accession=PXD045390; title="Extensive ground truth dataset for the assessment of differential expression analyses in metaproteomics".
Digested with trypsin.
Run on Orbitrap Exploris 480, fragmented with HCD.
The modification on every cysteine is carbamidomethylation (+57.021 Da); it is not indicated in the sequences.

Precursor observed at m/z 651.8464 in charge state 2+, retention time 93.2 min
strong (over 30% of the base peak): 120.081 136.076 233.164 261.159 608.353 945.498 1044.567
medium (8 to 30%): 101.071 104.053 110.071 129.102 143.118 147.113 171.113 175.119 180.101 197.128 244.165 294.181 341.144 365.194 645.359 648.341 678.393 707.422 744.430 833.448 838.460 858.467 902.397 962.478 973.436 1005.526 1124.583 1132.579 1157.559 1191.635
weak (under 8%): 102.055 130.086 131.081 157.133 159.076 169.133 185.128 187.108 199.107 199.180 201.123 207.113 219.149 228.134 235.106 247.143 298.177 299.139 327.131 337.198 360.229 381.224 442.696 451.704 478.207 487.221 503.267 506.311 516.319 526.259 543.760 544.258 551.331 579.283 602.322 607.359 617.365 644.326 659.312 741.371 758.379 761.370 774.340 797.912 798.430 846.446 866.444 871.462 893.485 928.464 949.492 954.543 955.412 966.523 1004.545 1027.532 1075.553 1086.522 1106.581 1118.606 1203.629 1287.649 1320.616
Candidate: VAGLESELESLR [90%]
Error: -3.4 ppm | Matched intensity: 10% | Bonds covered: 8 of 11 | Measured neutral mass: 1301.678 Da
Fragment assignments:
102.055,imm(E)
143.118,a2
171.113,b2
175.119,y1
228.134,b3
365.194,y6-NH3^2
602.322,y11^2
617.365,y5
833.448,y7
928.464,b9
962.478,y8
1075.553,y9
1132.579,y10
1203.629,y11